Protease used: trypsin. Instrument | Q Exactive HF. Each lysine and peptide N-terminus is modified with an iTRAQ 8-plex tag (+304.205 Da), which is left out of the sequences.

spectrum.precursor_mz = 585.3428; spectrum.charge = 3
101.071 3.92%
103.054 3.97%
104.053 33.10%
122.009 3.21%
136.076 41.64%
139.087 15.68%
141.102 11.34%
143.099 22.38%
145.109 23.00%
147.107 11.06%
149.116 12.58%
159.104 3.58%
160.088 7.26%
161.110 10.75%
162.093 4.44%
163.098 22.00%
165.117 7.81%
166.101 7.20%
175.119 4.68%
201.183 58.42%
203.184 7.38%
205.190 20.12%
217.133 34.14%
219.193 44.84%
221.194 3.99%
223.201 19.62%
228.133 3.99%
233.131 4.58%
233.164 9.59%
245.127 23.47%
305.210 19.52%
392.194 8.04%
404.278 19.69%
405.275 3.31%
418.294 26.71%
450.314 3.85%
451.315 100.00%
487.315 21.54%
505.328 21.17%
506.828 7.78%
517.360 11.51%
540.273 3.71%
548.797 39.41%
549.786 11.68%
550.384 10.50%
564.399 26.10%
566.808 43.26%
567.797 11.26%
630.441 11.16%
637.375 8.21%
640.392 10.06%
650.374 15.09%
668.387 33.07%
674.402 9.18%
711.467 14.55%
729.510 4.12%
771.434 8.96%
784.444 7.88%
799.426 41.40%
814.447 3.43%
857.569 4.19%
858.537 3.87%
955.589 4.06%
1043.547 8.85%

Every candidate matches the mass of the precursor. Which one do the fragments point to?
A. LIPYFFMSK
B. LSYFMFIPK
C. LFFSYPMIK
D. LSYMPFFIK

Candidate D.

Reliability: confident, 99%
Ions assigned: 451.315 [y1]; 564.399 [y2]; 711.467 [y3]; 858.537 [y4]; 955.589 [y5]; 418.294 [b1]; 505.328 [b2]; 668.387 [b3]; 799.426 [b4]; 1043.547 [b6]; 487.315 [b2-H2O]; 650.374 [b3-H2O]; 640.392 [a3]; 771.434 [a4]; 392.194 [internal PFF]; 104.053 [imm. M]; 136.076 [imm. Y]; 305.210 [tag ion]